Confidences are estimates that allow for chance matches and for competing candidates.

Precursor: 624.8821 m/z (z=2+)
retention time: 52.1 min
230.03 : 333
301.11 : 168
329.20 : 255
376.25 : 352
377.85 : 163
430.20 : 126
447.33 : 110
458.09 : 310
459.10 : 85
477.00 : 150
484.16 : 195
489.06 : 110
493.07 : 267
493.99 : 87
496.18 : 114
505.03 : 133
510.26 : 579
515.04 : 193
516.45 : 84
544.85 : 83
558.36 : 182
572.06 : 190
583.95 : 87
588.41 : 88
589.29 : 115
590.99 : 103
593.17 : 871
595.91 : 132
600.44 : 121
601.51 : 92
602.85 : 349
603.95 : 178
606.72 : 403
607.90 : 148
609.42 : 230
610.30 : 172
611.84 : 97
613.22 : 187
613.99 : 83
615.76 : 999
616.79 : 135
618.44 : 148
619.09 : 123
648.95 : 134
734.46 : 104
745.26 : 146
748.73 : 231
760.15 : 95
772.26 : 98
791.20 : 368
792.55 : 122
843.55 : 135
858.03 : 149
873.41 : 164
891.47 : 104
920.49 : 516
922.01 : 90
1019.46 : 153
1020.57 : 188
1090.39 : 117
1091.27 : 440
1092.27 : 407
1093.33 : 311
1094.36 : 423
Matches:
- [TMT6plex]-VEGGSLTK[TMT6plex]	probable, 95%
Elemental formula: C49[13C]8H99N11[15N]2O17; Calculated monoisotopic mass: 1247.7491 Da; Precursor mass error: +0.4 ppm; Backbone bonds with an ion: 6 of 7; Taxon: Mus musculus; Order not shown by the fragments: S5-L6
Assigned peaks:
301.11: a1
329.20: b1
376.25: y1
430.20: a2
458.09: b2
459.10: b2 iso1
477.00: y2
515.04: b3
572.06: b4
615.76: p-H2O²⁺
734.46: y5
772.26: b6
791.20: y6
873.41: b7
920.49: y7

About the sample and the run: The study covers Homo sapiens and Mus musculus. Sample conditions: material: hippocampus; tmt channels: Ubqln2 knockout and wild type littermates mixed; method: TMT10-plex SPS-MS3, Orbitrap Fusion; fraction: 6. Proteins were digested with trypsin. Fragmentation by CID. Fragment m/z values are accurate only to about 0.5.